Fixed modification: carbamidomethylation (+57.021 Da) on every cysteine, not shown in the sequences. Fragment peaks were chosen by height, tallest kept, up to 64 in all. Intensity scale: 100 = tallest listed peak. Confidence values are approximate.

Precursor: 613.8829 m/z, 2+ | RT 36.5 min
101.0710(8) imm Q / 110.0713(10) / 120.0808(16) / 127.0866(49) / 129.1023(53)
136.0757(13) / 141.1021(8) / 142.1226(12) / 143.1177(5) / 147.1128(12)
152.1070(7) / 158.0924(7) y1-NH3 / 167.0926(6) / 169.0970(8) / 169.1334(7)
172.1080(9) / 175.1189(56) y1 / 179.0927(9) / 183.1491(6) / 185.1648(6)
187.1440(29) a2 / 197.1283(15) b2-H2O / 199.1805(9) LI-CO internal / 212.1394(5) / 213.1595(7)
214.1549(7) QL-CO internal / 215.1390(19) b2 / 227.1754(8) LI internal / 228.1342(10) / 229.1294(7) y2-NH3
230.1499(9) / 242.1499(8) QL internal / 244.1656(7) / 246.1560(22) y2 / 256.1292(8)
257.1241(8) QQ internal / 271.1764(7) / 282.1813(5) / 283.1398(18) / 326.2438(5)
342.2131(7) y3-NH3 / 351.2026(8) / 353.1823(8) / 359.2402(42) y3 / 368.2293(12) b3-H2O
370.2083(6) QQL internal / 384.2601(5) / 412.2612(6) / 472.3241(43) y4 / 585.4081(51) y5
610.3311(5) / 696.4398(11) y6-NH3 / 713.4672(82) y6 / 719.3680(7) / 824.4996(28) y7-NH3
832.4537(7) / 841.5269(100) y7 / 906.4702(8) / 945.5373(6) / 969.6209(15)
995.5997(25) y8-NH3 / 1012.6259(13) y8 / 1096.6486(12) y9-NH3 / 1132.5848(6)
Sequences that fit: {"LTK[+43.0058]QQLILAR": "98%"}
Modifications: carbamylation on K3
Error: +0.5 ppm
Explained intensity: 61%
Cleavages seen: 8 of 9
Neutral mass: 1225.751 Da

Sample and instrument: Sample origin: Homo sapiens. The sample: clinical group: histologically normal; time: adult; material: CD4+ T cells; extract: SDS-PAGE gel protein fractionation; method: gel fractionation, LTQ Orbitrap Velos; fraction: 16. Proteins were cut into peptides with trypsin. MS2 fragmentation method: HCD.